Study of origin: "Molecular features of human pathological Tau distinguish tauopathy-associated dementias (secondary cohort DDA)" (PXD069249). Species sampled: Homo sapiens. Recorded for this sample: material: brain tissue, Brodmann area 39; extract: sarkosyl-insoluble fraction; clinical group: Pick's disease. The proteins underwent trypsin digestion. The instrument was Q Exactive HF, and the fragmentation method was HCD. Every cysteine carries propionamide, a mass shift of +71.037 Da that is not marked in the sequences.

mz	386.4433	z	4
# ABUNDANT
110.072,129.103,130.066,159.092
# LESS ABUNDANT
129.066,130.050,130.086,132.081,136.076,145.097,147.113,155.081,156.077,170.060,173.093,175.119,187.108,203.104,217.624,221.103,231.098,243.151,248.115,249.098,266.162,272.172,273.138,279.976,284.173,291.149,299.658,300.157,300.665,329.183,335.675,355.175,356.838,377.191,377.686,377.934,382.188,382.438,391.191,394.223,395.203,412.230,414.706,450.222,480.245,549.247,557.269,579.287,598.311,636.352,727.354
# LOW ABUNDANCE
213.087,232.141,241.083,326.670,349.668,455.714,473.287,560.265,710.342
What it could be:
1. KKEEEATEWQHK (prob. 99%)
Molecular formula: C67H103N19O23
Calculated monoisotopic mass: 1541.7474 Da
Share of listed intensity explained: 55%
Cleavages seen: 8 of 11
Observed mass: 1541.744 Da
Order not fixed by the main ion series: none
Peak assignments:
159.092,immonium W
110.072,immonium H
129.103,b2++
284.173,y2
395.203,y3-NH3
598.311,y4
147.113,y1
382.188,parent-NH3++++
382.438,parent-NH3++++ 13C
130.086,y1-NH3
414.706,y6++
394.223,y3-H2O
727.354,y5
266.162,y2-H2O
203.104,internal-TE-CO
450.222,y7++
231.098,internal-TE
299.658,y4++
557.269,b9-H2O++
145.097,internal-AT-CO
291.149,y4-NH3++
412.230,y3
355.175,y5-H2O++
155.081,internal-AT-H2O
173.093,internal-AT
213.087,internal-TE-H2O
349.668,b6-NH3++